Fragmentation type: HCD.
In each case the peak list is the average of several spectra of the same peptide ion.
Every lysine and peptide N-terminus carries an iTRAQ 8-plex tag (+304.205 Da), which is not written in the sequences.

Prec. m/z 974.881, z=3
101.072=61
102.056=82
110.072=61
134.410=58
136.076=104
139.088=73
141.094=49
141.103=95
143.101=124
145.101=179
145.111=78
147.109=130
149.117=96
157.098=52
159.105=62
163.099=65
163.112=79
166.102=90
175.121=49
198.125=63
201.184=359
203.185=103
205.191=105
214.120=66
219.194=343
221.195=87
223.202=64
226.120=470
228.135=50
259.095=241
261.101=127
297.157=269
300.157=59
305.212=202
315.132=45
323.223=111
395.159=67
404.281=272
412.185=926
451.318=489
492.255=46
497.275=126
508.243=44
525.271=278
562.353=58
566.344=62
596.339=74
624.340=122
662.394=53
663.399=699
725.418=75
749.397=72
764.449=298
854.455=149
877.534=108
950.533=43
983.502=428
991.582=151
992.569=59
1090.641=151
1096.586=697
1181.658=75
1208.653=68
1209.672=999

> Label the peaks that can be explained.
451.318 [y1 +K], 566.344 [y2 +D], 663.399 [y3 +P], 764.449 [y4 +T], 877.534 [y5 +L], 991.582 [y6 +N], 1090.641 [y7 +V], 404.281 [b1 +V], 562.353 [b3 +GT], 725.418 [b4 +Y], 854.455 [b5 +E], 983.502 [b6 +E], 1096.586 [b7 +L], 1209.672 [b8 +I], 198.125 [int PQ-CO], 214.120 [int VN], 226.120 [int PQ], 228.135 [int NL], 259.095 [int EE], 297.157 [int PQA], 300.157 [int ADL], 315.132 [int QAD], 412.185 [int PQAD], 525.271 [int PQADL], 624.340 [int PQADLV], 101.072 [Q immonium], 102.056 [E immonium], 136.076 [Y immonium], 305.212 [whole tag], 992.569 [y6 13C]

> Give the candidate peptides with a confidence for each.
VGTYEELIPQADLVVNLTPDK
Match probability: 99%

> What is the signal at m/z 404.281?
You are looking at b1 at m/z 404.281, which corresponds to the first residue (V), charge 1+.